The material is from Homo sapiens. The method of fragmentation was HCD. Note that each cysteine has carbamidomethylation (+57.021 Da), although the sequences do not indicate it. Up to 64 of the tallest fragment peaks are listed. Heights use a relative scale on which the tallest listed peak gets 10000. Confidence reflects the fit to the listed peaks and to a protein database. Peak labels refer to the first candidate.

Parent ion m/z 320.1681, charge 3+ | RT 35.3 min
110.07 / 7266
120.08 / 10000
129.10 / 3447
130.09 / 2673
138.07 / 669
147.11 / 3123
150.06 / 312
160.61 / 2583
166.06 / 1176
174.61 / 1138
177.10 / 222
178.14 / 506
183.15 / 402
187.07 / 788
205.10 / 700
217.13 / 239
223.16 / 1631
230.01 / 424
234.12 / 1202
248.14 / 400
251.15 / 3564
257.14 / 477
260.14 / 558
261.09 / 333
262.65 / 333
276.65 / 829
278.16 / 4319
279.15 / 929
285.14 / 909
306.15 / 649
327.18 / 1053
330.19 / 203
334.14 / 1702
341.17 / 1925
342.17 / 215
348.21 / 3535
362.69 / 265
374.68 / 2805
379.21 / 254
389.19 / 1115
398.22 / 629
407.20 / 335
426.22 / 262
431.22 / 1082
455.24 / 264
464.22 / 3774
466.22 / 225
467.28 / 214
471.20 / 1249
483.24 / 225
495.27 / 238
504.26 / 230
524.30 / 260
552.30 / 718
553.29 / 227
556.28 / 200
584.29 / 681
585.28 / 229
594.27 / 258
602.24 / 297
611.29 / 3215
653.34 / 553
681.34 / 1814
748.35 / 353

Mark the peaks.
147.11 y1 +K; 278.16 y2 +M; 407.20 y3 +E; 464.22 y4 +G; 611.29 y5 +F; 306.15 y5++; 748.35 y6 +H; 374.68 y6++; 431.22 y7++ +L; 348.21 b3 +PLH; 174.61 b3++; 495.27 b4 +F; 248.14 b4++; 552.30 b5 +G; 276.65 b5++; 681.34 b6 +E; 341.17 b6++; 129.10 y1-H2O; 130.09 y1-NH3; 260.14 y2-H2O; 389.19 y3-H2O; 330.19 b3-H2O; 183.15 a2; 467.28 a4; 524.30 a5; 653.34 a6; 177.10 int(FG-CO); 187.07 int(GE); 205.10 int(FG); 223.16 int(LH-CO); 251.15 int(LH); 257.14 int(HF-CO); 261.09 int(EM); 285.14 int(HF); 334.14 int(FGE); 398.22 int(LHF); 455.24 int(LHFG); 471.20 int(HFGE); 110.07 imm(H); 120.08 imm(F)

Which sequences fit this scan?
PLHFGEMK - 99%